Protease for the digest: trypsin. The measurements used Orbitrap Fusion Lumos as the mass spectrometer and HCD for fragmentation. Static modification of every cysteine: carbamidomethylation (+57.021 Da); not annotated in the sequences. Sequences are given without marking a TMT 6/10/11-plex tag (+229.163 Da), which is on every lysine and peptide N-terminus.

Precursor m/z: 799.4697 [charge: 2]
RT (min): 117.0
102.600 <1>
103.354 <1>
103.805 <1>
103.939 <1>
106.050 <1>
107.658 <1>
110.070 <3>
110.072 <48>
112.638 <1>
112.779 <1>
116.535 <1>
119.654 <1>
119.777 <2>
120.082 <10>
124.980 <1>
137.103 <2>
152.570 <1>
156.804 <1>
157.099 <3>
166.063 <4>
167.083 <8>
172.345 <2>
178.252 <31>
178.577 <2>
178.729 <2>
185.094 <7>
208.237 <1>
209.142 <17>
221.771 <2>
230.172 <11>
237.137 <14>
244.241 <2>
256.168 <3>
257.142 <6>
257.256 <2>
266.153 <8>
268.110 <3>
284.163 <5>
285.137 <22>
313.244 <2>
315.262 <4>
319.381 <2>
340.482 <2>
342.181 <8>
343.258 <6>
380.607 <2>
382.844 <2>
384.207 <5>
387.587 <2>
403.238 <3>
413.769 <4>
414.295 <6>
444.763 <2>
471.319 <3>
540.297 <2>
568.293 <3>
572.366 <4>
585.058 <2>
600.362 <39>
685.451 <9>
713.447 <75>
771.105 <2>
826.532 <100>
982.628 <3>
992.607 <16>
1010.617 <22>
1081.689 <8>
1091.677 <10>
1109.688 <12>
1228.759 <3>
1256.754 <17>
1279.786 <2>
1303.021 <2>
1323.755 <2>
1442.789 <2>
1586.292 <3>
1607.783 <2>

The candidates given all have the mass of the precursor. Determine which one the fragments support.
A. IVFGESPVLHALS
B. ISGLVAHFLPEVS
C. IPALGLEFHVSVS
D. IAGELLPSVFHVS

The answer is D, IAGELLPSVFHVS.

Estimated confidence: 99%
Peak annotations: y1 = 106.050 | imm. H = 110.072 | imm. F = 120.082 | PS-CO internal = 157.099 | PS-H2O internal = 167.083 | PS internal = 185.094 | HV-CO internal = 209.142 | intact tag = 230.172 | HV internal = 237.137 | FH-CO internal = 257.142 | PSV-H2O internal = 266.153 | PSV internal = 284.163 | FH internal = 285.137 | a1 = 315.262 | y3 = 342.181 | b1 = 343.258 | VFH internal = 384.207 | b2 = 414.295 | b3 = 471.319 | PSVFH internal = 568.293 | a4 = 572.366 | b4 = 600.362 | a5 = 685.451 | b5 = 713.447 | b6 = 826.532 | a8 = 982.628 | b8-H2O = 992.607 | b8 = 1010.617 | a9 = 1081.689 | b9-H2O = 1091.677 | b9 = 1109.688 | a10 = 1228.759 | b10 = 1256.754